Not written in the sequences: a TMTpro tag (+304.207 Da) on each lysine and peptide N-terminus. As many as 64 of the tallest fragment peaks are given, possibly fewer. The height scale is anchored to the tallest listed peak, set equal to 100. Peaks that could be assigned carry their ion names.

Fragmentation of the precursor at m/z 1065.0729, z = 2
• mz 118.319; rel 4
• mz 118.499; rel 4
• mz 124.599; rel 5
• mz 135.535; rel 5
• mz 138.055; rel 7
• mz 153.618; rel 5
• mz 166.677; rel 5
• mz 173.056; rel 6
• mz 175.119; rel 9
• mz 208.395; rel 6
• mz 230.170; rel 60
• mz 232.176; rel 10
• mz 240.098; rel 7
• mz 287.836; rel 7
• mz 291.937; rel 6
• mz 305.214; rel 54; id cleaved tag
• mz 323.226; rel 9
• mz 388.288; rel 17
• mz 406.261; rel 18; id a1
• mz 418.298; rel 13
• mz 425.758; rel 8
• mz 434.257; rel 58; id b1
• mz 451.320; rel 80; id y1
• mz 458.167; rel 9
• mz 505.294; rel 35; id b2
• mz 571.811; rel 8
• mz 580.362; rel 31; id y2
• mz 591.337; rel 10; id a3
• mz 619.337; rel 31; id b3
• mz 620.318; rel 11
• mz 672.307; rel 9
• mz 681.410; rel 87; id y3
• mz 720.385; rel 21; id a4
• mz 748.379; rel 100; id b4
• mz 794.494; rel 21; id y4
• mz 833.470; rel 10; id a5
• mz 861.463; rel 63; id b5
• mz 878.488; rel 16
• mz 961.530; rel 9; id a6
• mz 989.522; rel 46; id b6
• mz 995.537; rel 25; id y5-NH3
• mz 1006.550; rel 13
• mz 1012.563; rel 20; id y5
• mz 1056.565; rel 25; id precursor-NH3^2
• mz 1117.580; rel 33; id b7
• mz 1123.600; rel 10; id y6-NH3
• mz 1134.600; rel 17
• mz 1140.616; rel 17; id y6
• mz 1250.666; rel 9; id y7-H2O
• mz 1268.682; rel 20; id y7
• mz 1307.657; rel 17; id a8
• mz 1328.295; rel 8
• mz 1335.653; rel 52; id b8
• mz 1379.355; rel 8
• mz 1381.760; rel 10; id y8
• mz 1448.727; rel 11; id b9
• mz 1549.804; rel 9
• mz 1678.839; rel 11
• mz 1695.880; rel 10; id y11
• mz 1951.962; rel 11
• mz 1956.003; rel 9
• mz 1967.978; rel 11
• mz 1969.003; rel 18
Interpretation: EANELQQW[Dioxidation]ITEK (prob. 90%)
Elemental formula: C81[13C]14H151N19[15N]4O31; Intensity explained: 72%; Backbone bonds with an ion: 11 of 11; Source protein: Spectrin alpha chain, non-erythrocytic 1 (Sptan1, P16546); Protein positions: 1099-1110; Organism: Mus musculus

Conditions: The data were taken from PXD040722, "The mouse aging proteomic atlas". The sample was taken from Mus musculus. The protease used was trypsin. What were the spectra measured on? Orbitrap Fusion Lumos.